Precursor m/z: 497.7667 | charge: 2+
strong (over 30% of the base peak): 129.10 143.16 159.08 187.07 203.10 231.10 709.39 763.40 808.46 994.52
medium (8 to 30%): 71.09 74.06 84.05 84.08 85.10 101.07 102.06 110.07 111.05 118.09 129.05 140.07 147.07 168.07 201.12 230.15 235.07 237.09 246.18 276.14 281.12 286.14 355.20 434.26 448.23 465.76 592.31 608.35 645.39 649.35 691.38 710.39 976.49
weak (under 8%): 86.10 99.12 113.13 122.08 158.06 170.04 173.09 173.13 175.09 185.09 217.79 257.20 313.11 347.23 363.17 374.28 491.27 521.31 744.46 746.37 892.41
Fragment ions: imm(T) 74.06, imm(E-H2O) 84.05, imm(K-NH3) 84.08, imm(E) 102.06, y1 118.09, a2 159.08, b2 187.07, y2 246.18, b3 286.14, y6++ 355.20, internal SM[+15.9949]K 363.17, y3 374.28, p-CH4SO++ 465.76, internal SM[+15.9949]KK 491.27, y4 521.31, y5 608.35, y6-CH4SO 645.39, y6-H2O 691.38, y6 709.39, y7-CH4SO 744.46, y7 808.46, p 994.52
Assignment: GEVTSM[+15.9949]KKV (0.99)
Molecular formula: C41H75N11O15S
Error: +2.4 ppm
Bonds covered: 7 of 8
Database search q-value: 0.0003
Protein match: E3 ubiquitin-protein ligase CCNB1IP1 (CCNB1IP1, Q9NPC3)
Taxon: Homo sapiens
Likely interfering peptide: TENSQSTKV (2+), giving b2 231.10, y3 347.23, y4 434.26, y6 649.35, y7 763.40

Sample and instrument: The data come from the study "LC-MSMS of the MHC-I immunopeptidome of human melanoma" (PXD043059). The biological source of the sample is Homo sapiens. The sample: extract: MHC class I immunoprecipitated peptides. Prep note: protease digestion skipped. Which instrument? orbitrap.